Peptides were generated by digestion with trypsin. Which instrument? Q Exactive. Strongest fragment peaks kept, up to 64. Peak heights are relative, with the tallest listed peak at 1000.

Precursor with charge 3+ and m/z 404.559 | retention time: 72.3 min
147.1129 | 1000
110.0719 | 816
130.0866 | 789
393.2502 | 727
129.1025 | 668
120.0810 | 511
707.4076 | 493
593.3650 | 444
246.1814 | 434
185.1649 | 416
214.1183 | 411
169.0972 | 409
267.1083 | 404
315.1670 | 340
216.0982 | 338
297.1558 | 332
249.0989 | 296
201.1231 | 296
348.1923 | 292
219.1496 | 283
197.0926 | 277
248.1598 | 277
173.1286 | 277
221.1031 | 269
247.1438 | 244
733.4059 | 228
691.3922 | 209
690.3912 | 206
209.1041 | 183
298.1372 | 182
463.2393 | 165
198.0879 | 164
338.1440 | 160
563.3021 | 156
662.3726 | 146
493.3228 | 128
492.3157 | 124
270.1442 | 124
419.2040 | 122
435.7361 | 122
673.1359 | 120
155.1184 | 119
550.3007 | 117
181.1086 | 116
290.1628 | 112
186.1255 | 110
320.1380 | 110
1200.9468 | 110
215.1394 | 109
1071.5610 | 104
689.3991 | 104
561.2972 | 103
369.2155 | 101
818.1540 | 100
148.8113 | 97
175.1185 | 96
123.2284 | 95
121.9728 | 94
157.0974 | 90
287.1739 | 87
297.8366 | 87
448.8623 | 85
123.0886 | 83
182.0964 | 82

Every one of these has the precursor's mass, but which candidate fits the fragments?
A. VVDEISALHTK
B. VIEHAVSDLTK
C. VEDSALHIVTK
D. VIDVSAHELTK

Candidate B.

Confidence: 0.99
Ion assignments: Imm-H at 110.0719 | y1-H2O at 129.1025 | y1-NH3 at 130.0866 | y1 at 147.1129 | a2 at 185.1649 | y2 at 248.1598 | internal EHA at 338.1440 | y8²⁺ at 435.7361 | b5 at 550.3007 | y5 at 563.3021 | y6 at 662.3726 | y7 at 733.4059
Probably mixed in: VNTVFVK, 2+, precursor 403.74. Ions: b2 at 214.1183 | y2 at 246.1814 | b3 at 315.1670 | y3 at 393.2502 | y4 at 492.3157 | y5 at 593.3650 | y6 at 707.4076